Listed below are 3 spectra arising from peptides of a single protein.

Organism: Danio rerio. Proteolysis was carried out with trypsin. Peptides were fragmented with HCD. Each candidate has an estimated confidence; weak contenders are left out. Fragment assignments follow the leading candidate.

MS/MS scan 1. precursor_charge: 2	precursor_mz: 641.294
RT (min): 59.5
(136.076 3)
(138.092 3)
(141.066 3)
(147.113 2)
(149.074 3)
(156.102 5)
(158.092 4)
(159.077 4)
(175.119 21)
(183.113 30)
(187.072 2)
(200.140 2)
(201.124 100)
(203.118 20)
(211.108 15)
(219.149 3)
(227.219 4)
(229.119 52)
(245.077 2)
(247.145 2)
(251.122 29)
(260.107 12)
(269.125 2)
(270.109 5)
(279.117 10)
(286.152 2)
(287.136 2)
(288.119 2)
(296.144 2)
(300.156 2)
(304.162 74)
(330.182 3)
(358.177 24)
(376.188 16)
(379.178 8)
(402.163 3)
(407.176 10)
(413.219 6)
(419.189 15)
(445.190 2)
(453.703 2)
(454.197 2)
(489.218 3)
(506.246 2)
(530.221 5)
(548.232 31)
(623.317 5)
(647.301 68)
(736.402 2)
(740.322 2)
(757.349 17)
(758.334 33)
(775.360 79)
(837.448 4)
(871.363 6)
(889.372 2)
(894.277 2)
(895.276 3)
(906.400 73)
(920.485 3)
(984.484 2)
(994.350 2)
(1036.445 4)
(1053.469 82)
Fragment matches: 175.119 y1, 304.162 y2, 419.189 y3, 548.232 y4, 647.301 y5, 775.360 y6, 906.400 y7, 453.703 y7^2, 1053.469 y8, 229.119 b2, 376.188 b3, 158.092 y1-NH3, 286.152 y2-H2O, 287.136 y2-NH3, 402.163 y3-NH3, 530.221 y4-H2O, 757.349 y6-H2O, 758.334 y6-NH3, 379.178 y6-H2O^2, 889.372 y7-NH3, 445.190 y7-NH3^2, 1036.445 y8-NH3, 211.108 b2-H2O, 358.177 b3-H2O, 489.218 b4-H2O, 201.124 a2, 219.149 internal-VF-CO, 245.077 internal-ED, 247.145 internal-VF, 251.122 internal-FM-CO, 260.107 internal-MQ, 279.117 internal-FM, 407.176 internal-FMQ, 506.246 internal-VFMQ
First choice: EVFMQVEDER [confident]

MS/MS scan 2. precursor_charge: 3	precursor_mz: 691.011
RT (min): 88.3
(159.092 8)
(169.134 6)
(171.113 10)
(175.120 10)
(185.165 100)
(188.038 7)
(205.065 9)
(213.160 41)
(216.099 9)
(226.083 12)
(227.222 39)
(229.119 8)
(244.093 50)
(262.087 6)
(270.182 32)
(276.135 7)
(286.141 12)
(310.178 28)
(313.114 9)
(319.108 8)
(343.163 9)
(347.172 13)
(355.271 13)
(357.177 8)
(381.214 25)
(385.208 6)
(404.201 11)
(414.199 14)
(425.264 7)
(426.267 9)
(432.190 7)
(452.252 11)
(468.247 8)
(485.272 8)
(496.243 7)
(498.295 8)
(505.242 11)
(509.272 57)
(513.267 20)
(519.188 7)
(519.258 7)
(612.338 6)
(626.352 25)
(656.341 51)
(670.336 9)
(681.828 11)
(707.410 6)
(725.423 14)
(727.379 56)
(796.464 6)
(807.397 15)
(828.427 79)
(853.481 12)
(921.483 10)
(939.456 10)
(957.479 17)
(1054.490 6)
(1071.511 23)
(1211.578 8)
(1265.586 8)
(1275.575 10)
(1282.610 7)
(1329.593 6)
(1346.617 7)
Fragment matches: 310.178 y2, 381.214 y3, 452.252 y4, 509.272 y5, 656.341 y6, 727.379 y7, 828.427 y8, 957.479 y9, 1071.511 y10, 1275.575 y12, 1346.617 y13, 213.160 b2, 270.182 b3, 498.295 b5, 626.352 b6, 725.423 b7, 796.464 b8, 853.481 b9, 939.456 y9-H2O, 1054.490 y10-NH3, 1211.578 y12-CH4SO, 1282.610 y13-CH4SO, 1329.593 y13-NH3, 707.410 b7-H2O, 185.165 a2, 171.113 internal-GL, 205.065 internal-GM[+15.9949], 216.099 internal-DQ-CO, 229.119 internal-LD, 244.093 internal-DQ, 262.087 internal-M[+15.9949]N, 276.135 internal-AFG, 286.141 internal-GLD, 319.108 internal-GM[+15.9949]N, 343.163 internal-DQV, 347.172 internal-AFGA, 357.177 internal-LDQ, 385.208 internal-VGLD, 414.199 internal-GLDQ
First choice: IVGLDQVAGM[+15.9949]NETAFGAAYK [confident]

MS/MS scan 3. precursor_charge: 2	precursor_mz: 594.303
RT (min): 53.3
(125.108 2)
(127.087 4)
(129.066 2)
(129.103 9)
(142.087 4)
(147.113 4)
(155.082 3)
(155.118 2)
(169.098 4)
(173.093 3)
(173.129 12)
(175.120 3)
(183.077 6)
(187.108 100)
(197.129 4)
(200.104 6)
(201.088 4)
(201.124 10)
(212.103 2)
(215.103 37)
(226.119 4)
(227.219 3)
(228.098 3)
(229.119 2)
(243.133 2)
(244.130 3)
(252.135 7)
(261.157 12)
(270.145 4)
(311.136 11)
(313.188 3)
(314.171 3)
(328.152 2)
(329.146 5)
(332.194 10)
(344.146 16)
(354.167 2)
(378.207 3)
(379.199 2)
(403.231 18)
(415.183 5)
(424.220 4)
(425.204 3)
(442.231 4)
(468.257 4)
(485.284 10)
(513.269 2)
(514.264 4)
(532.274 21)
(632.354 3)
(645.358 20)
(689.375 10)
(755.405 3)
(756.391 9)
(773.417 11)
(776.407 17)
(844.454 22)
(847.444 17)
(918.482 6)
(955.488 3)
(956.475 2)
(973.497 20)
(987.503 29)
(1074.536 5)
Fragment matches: 147.113 y1, 261.157 y2, 332.194 y3, 403.231 y4, 532.274 y5, 645.358 y6, 773.417 y7, 844.454 y8, 973.497 y9, 215.103 b2, 344.146 b3, 415.183 b4, 129.103 y1-H2O, 244.130 y2-NH3, 514.264 y5-H2O, 755.405 y7-H2O, 756.391 y7-NH3, 378.207 y7-H2O^2, 955.488 y9-H2O, 956.475 y9-NH3, 187.108 a2, 173.093 internal-EA-CO, 183.077 internal-EA-H2O, 200.104 internal-AQ, 201.088 internal-EA, 201.124 internal-VE-CO, 229.119 internal-VE, 243.133 internal-IE, 311.136 internal-EAQ-H2O, 313.188 internal-AQI, 314.171 internal-IEA, 329.146 internal-EAQ, 442.231 internal-EAQI
First choice: DVEAQIEAANK [probable]

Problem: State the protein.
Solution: Myosin-10 isoform X1 (myh10, A0A8M3BA62).